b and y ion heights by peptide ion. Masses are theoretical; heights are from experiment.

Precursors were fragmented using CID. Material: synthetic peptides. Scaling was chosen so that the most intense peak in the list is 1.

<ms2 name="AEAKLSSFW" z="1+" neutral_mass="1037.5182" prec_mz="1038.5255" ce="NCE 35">
<mass>352.166 400.219 439.198 513.303 526.230 600.335 639.314 687.367 767.409 834.436 838.446 967.488</mass>
<I>0.01 0.09 0.01 0.29 0.01 0.21 0.03 0.22 0.17 1.00 0.51 0.01</I>
<assignment>"y2+" "b4+" "y3+" "b5+" "y4+" "b6+" "y5+" "b7+" "y6+" "b8+" "y7+" "y8+"</assignment>
</ms2>

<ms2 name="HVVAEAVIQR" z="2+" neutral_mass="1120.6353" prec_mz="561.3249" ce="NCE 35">
<mass>175.119 237.135 293.687 303.178 304.164 336.203 353.698 358.208 393.727 407.240 410.240 416.262 443.261 474.269 492.795 515.330 536.283 586.367 607.320 706.388 715.410 786.447 819.472 885.515 947.531 984.584</mass>
<I>0.01 0.39 0.01 0.02 0.01 0.08 0.01 0.01 0.01 0.04 0.01 0.05 0.01 0.01 0.01 0.05 0.05 0.10 0.03 0.04 0.09 0.28 0.02 1.00 0.01 0.10</I>
<assignment>"y1+" "b2+" "y5++" "y2+" "b6++" "b3+" "b7++" "y6++" "y7++" "b4+" "b8++" "y3+" "y8++" "b9++" "y9++" "y4+" "b5+" "y5+" "b6+" "b7+" "y6+" "y7+" "b8+" "y8+" "b9+" "y9+"</assignment>
</ms2>

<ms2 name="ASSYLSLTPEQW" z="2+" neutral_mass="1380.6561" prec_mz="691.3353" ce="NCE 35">
<mass>205.097 333.156 409.172 462.198 522.256 559.251 609.288 660.299 722.372 773.383 823.420 860.415 973.499 1049.515 1136.562 1177.573</mass>
<I>0.01 0.03 0.01 0.01 0.18 0.76 0.06 1.00 0.43 0.08 0.40 0.38 0.04 0.03 0.01 0.09</I>
<assignment>"y1+" "y2+" "b4+" "y3+" "b5+" "y4+" "b6+" "y5+" "b7+" "y6+" "b8+" "y7+" "y8+" "b10+" "y9+" "b11+"</assignment>
</ms2>

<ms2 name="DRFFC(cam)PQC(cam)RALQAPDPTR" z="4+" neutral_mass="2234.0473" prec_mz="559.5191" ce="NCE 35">
<mass>175.119 187.113 210.106 272.135 276.167 293.153 328.672 363.655 373.219 392.701 412.181 419.204 423.187 428.887 446.866 449.243 471.574 476.211 484.561 484.762 488.246 550.926 562.812 566.272 583.277 585.299 606.291 621.619 634.277 642.828 655.314 656.336 669.795 706.857 707.347 726.303 726.337 755.383 784.395 790.366 823.356 825.885 835.398 874.411 897.479 931.925 951.414 968.516 980.451 982.467 1030.975 1060.517 1111.445 1124.617 1267.546</mass>
<I>0.03 0.03 0.01 0.01 0.01 0.39 0.06 0.07 0.18 0.02 0.02 0.01 0.01 0.03 0.03 0.01 0.02 0.06 0.08 0.08 0.07 0.25 0.01 0.04 0.04 0.59 0.02 0.04 0.04 0.05 0.04 0.20 0.12 0.03 0.03 0.28 0.28 0.13 0.03 0.58 0.01 1.00 0.01 0.01 0.01 0.01 0.01 0.01 0.01 0.01 0.01 0.01 0.01 0.01 0.01</I>
<assignment>"y1+" "y3++" "b3++" "b2+" "y2+" "y5++" "y6++" "b5++" "y3+" "y7++" "b6++" "b3+" "b9+++" "y11+++" "b10+++" "y8++" "y12+++" "b7++" "b11+++" "y9++" "y4+" "b13+++" "y10++" "b4+" "b14+++" "y5+" "y15+++" "b15+++" "b9++" "y11++" "y16+++" "y6+" "b10++" "y12++" "y17+++" "b5+" "b11++" "y13++" "y7+" "b12++" "b6+" "b13++" "y14++" "b14++" "y8+" "b15++" "b7+" "y9+" "b16++" "y16++" "b17++" "y17++" "b8+" "y10+" "b9+"</assignment>
</ms2>

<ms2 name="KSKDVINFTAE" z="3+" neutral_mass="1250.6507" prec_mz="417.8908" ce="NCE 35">
<mass>148.060 216.134 219.098 230.132 279.666 320.145 336.208 344.229 393.229 459.256 466.764 467.214 517.287 552.806 558.325 562.285 581.257 671.409 694.341 785.452 793.409 908.436 932.520</mass>
<I>0.09 0.01 0.02 0.01 0.01 0.01 0.01 0.01 0.01 0.01 0.02 0.02 0.06 1.00 0.01 0.01 0.01 0.01 0.01 0.01 0.01 0.01 0.01</I>
<assignment>"y1+" "b2+" "y2+" "b4++" "b5++" "y3+" "b6++" "b3+" "b7++" "b4+" "b8++" "y4+" "b9++" "b10++" "b5+" "y10++" "y5+" "b6+" "y6+" "b7+" "y7+" "y8+" "b8+"</assignment>
</ms2>